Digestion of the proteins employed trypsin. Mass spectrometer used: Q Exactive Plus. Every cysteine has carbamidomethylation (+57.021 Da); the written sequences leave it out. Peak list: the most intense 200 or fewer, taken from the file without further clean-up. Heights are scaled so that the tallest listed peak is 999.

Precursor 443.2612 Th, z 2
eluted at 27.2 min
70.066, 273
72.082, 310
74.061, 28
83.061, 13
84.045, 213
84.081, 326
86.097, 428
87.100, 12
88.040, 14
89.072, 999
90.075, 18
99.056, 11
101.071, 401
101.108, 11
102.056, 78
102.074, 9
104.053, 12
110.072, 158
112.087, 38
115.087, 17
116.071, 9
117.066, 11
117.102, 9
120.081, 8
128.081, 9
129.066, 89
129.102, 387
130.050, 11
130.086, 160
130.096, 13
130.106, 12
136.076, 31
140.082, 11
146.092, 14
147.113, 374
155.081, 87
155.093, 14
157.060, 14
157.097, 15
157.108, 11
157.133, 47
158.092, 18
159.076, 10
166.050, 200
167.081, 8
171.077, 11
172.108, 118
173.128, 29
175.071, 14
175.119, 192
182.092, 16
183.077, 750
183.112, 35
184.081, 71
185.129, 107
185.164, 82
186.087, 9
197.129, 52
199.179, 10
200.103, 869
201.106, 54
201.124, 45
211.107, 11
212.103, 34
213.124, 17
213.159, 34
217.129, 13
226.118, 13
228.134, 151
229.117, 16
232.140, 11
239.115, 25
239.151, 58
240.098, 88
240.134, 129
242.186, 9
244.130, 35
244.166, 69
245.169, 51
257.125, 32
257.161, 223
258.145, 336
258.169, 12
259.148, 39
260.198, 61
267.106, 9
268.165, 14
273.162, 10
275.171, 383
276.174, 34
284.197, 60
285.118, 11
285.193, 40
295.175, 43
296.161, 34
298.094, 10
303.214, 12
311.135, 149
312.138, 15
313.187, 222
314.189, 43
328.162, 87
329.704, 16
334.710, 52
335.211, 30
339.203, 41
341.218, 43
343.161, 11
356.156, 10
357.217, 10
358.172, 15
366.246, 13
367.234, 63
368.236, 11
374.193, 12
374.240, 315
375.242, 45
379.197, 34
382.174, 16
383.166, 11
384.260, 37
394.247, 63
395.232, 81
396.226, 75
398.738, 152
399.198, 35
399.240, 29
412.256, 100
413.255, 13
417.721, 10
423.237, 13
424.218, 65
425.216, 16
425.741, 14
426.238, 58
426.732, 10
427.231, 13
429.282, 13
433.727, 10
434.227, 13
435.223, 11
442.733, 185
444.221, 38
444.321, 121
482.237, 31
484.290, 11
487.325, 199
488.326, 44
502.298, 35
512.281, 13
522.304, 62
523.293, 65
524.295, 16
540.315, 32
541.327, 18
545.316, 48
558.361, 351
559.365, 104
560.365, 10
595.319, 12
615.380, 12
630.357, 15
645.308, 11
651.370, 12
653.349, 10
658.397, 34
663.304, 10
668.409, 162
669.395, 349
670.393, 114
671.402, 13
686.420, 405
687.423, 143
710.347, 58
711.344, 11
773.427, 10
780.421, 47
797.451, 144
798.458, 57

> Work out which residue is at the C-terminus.
K, that is, lysine.

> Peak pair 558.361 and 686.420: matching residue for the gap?
A gap of 128.059 fits glutamine (Q), residue mass 128.059.

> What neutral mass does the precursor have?
The m/z less the proton mass (1.00728), all multiplied by 2, is 884.508 Da.

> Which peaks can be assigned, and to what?
147.113 [y1], 275.171 [y2], 374.240 [y3], 487.325 [y4], 244.166 [y4^2+], 558.361 [y5], 686.420 [y6], 200.103 [b2], 328.162 [b3], 399.198 [b4], 512.281 [b5], 129.102 [y1-H2O], 130.086 [y1-NH3], 257.161 [y2-H2O], 258.145 [y2-NH3], 357.217 [y3-NH3], 669.395 [y6-NH3], 797.451 [y7-NH3], 182.092 [b2-H2O], 183.077 [b2-NH3], 311.135 [b3-NH3], 382.174 [b4-NH3], 172.108 [a2], 484.290 [a5], 157.133 [internal-AL-CO], 185.129 [internal-AL], 185.164 [internal-LV-CO], 213.159 [internal-LV], 228.134 [internal-VQ], 257.125 [internal-QQ], 284.197 [internal-ALV], 313.187 [internal-QAL], 341.218 [internal-LVQ], 412.256 [internal-QALV], 72.082 [imm V], 84.045 [imm Q-NH3], 84.081 [imm K-NH3], 86.097 [imm L/I], 101.071 [imm Q], 101.108 [imm K], 87.100 [imm L/I isotope], 102.074 [imm Q isotope], 184.081 [b2-NH3 isotope], 201.106 [b2 isotope], 259.148 [y2-NH3 isotope], 276.174 [y2 isotope], 312.138 [b3-NH3 isotope], 314.189 [internal-QAL isotope], 375.242 [y3 isotope], 488.326 [y4 isotope], 559.365 [y5 isotope], 560.365 [y5 2nd isotope], 670.393 [y6-NH3 isotope], 671.402 [y6-NH3 2nd isotope], 687.423 [y6 isotope], 798.458 [y7-NH3 isotope]

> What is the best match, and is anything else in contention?
AQQALVQK, 0.99

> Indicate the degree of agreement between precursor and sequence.
With a calculated m/z of 443.2613, the error comes to -0.1 ppm.

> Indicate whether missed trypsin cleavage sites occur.
Zero missed sites.